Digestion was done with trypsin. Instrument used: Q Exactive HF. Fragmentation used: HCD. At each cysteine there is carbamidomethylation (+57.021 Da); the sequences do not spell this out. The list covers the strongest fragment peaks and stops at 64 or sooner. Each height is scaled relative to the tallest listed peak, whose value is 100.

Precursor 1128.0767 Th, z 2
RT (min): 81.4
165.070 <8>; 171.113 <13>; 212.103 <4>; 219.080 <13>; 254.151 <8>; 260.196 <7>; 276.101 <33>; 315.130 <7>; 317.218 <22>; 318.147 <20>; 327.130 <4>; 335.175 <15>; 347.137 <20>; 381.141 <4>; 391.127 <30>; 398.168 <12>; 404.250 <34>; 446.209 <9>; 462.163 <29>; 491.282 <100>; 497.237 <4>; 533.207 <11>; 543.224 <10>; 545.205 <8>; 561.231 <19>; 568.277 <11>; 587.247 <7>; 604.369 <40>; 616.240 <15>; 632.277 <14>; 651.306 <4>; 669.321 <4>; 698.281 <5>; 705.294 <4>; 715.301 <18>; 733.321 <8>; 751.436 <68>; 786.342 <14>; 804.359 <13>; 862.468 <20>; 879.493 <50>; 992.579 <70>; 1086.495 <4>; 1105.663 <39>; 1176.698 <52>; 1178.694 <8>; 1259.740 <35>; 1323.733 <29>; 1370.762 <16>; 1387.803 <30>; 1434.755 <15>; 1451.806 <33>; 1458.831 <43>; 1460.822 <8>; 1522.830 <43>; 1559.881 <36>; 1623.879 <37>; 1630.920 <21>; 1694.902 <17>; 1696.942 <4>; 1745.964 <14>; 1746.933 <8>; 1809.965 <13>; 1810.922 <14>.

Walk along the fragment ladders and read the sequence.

The precursor at m/z 1128.0767 with charge 2+ has a neutral mass of 2254.139 Da.

y ladder (C-terminus first), start = water + proton (19.018):
y2 260.196: +241.178 = possibly K + L/I
y3 317.218: +57.022 = G
y4 404.250: +87.032 = S
y5 491.282: +87.032 = S
y6 604.369: +113.087 = L/I
y7 751.436: +147.067 = F
y8 879.493: +128.057 = Q
y9 992.579: +113.086 = L/I
y10 1105.663: +113.084 = L/I
y11 1176.698: +71.035 = A
y12 1323.733: +147.035 = M(+15.99)
y13 1451.806: +128.073 = Q
y14 1522.830: +71.024 = A
y15 1623.879: +101.049 = T
y16 1694.902: +71.023 = A
What is left from the last y ion to MH+: 560.24 = residues left unassigned

Reading the b ions from the N-terminus, with a proton (1.007) as the start:
b2 171.113: +170.106 = possibly A + V, or G + L/I
b3 318.147: +147.034 = M(+15.99)
b4 446.209: +128.062 = Q
b5 561.231: +115.022 = D
b6 632.277: +71.046 = A
b7 733.321: +101.044 = T
b8 804.359: +71.038 = A

What the steps support is <170.106>M(+15.99)QDATAQM(+15.99)ALLQFLSSG<241.178>; they leave the rest open. Read L as L or I.

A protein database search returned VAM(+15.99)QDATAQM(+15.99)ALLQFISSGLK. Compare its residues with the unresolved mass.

170.106: VA, 170.106 by calculation
241.178: LK, 241.179 by calculation
Whole peptide: calculated 2254.134 Da, measured 2254.139.

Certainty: very strong
Annotation: 171.11 is b2; 219.08 is int(AM(+15.99)); 254.15 is b3-CH4SO; 260.20 is y2; 276.10 is int(M(+15.99)Q); 315.13 is int(QDA); 317.22 is y3; 318.15 is b3; 347.14 is int(AM(+15.99)Q); 391.13 is int(M(+15.99)QD); 404.25 is y4; 446.21 is b4; 462.16 is int(AM(+15.99)QD); 491.28 is y5; 497.24 is b5-CH4SO; 543.22 is b5-H2O; 561.23 is b5; 568.28 is b6-CH4SO; 604.37 is y6; 632.28 is b6; 669.32 is b7-CH4SO; 715.30 is b7-H2O; 733.32 is b7; 751.44 is y7; 786.34 is b8-H2O; 804.36 is b8; 862.47 is y8-NH3; 879.49 is y8; 992.58 is y9; 1086.50 is b11-CH4SO; 1105.66 is y10; 1176.70 is y11; 1259.74 is y12-CH4SO; 1323.73 is y12; 1387.80 is y13-CH4SO; 1434.76 is y13-NH3; 1451.81 is y13; 1458.83 is y14-CH4SO; 1522.83 is y14; 1559.88 is y15-CH4SO; 1623.88 is y15; 1630.92 is y16-CH4SO; 1694.90 is y16